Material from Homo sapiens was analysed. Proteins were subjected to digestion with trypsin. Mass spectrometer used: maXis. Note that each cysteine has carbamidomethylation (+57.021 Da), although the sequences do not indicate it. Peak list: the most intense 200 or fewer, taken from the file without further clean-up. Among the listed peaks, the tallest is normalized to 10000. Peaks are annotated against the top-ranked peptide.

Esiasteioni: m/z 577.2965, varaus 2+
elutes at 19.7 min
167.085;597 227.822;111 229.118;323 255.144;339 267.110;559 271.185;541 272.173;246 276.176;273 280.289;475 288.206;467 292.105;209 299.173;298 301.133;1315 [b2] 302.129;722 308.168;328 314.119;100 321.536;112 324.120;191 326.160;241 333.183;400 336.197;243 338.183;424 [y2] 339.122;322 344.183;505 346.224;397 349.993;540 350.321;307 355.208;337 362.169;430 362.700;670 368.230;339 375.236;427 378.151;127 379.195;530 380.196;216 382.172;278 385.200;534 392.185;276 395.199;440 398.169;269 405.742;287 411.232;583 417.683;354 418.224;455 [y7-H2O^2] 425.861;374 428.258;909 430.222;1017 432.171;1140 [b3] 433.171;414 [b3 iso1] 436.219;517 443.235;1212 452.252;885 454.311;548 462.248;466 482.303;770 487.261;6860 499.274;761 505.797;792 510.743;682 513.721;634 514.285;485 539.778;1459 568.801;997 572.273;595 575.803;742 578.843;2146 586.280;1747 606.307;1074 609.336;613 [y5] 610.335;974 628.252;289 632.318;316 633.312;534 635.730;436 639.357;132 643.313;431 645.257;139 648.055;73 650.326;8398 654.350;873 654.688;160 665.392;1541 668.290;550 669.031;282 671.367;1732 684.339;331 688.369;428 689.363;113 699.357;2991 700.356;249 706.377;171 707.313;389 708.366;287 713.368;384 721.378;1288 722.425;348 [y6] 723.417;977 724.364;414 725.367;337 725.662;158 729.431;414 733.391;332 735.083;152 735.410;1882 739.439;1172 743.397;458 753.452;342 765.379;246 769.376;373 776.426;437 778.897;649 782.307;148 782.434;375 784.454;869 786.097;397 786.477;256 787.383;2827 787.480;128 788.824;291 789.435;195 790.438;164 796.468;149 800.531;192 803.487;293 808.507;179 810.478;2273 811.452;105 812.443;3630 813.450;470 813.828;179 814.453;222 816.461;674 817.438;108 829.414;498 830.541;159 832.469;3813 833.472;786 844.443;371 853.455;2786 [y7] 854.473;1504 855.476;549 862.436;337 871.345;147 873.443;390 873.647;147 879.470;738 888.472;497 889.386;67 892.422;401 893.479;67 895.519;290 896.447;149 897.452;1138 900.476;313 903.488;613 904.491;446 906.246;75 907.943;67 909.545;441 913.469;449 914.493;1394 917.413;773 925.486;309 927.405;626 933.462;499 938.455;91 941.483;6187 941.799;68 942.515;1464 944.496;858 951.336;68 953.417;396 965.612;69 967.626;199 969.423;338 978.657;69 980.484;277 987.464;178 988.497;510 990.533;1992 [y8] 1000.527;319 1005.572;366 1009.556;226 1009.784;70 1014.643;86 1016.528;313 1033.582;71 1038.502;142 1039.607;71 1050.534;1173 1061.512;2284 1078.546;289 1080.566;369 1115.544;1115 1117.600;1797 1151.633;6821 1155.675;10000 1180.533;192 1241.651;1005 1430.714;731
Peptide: YHMLLGTYR (good, 90%)
PTMs: none | Precursor error: +3.0 ppm | Share of listed intensity explained: 6% | Bond coverage: 5 of 8 | Protein match: Stabilin-2 (STAB2, Q8WWQ8) | Order not fixed by the main ion series: L5-T7, Y8-R9
Probably mixed in: WRENLLEHYGGTPR [z=3] - 272.17 [y2] | 487.26 [y5] | 650.33 [y6] | 699.36 [b5] | 787.38 [y7] | 812.44 [b6] | 941.48 [b7] | 1078.55 [b8]